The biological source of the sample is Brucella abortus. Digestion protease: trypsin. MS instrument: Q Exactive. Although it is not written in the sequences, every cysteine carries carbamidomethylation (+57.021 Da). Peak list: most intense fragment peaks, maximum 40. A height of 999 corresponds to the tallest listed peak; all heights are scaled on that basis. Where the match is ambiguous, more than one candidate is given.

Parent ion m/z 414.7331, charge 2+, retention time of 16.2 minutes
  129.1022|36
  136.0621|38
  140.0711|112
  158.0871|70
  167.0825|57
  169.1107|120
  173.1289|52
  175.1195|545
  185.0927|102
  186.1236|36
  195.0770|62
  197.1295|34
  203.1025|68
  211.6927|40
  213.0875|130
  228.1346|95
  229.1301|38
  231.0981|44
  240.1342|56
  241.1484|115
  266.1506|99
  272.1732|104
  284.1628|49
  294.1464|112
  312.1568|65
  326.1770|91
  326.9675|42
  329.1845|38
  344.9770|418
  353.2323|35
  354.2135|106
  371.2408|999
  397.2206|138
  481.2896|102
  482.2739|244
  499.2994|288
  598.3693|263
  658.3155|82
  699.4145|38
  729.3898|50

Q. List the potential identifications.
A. ETVQPVR, probability 0.99

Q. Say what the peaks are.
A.
* 175.1195 = y1
* 197.1295 = int. PV
* 203.1025 = a2
* 213.0875 = b2-H2O
* 228.1346 = int. VQ
* 231.0981 = b2
* 312.1568 = b3-H2O
* 329.1845 = int. TVQ
* 353.2323 = y3-H2O
* 354.2135 = y3-NH3
* 371.2408 = y3
* 481.2896 = y4-H2O
* 482.2739 = y4-NH3
* 499.2994 = y4
* 598.3693 = y5
* 699.4145 = y6

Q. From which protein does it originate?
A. UDP-N-acetylenolpyruvoylglucosamine reductase (murB, Q57C80), residues 219 to 225.